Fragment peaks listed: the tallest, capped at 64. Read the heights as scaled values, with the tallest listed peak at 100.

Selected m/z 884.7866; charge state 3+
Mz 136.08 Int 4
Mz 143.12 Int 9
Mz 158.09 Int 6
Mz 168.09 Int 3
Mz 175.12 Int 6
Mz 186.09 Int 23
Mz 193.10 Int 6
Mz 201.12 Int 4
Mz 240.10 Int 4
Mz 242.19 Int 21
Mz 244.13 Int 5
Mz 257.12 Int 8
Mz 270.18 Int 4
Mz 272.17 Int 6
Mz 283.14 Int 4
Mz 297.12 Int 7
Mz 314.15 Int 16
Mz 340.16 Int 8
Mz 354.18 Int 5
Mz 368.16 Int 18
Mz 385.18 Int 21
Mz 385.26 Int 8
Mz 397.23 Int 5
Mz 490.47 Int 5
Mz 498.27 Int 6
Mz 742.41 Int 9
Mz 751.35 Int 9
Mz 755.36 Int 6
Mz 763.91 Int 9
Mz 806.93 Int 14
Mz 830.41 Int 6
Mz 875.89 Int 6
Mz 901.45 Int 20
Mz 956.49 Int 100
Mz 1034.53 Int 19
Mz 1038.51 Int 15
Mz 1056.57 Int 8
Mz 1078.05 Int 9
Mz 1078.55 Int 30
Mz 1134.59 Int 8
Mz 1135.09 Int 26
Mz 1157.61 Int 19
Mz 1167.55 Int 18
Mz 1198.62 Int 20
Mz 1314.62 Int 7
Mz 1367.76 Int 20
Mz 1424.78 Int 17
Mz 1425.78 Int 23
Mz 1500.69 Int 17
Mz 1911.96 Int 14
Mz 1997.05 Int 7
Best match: NAAGAISK(fo)PSDSTGPITAKDEVELPR
Confidence in the match: highly likely
Mods: formylation on K8
Formula: C112H186N32O42
Mass error: -0.9 ppm
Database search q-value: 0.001
Protein: Titin (Ttn, A2ASS6)
Stretches of unproven order: N1-A2, P9-D11, S12-T13, P15-I16, A18-D20, E21-E23
Explained peaks: a2 at 158.09, y1 at 175.12, b2 at 186.09, int. IS at 201.12, b3-17 at 240.10, int. SK(fo) at 244.13, b3 at 257.12, y2 at 272.17, b4-17 at 297.12, b4 at 314.15, b5-17 at 368.16, b5 at 385.18, y3 at 385.26, b6 at 498.27, y6 at 742.41, y15(2+) at 806.93, y18(2+) at 956.49, y19(2+) at 1034.53, y9 at 1056.57, y20(2+) at 1078.05, y21(2+) at 1134.59, y10 at 1157.61, y23(2+) at 1198.62, y12 at 1367.76, y13 at 1424.78, y13 M+1 at 1425.78, y18 at 1911.96

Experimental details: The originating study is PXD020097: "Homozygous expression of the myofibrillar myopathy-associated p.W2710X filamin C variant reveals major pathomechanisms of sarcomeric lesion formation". Species: Mus musculus. Conditions of this sample: material: soleus muscle fiber sarcoplasm, laser-microdissected; extract: tryptic digest. Proteolysis was carried out with trypsin. The mass spectrometer was Q Exactive.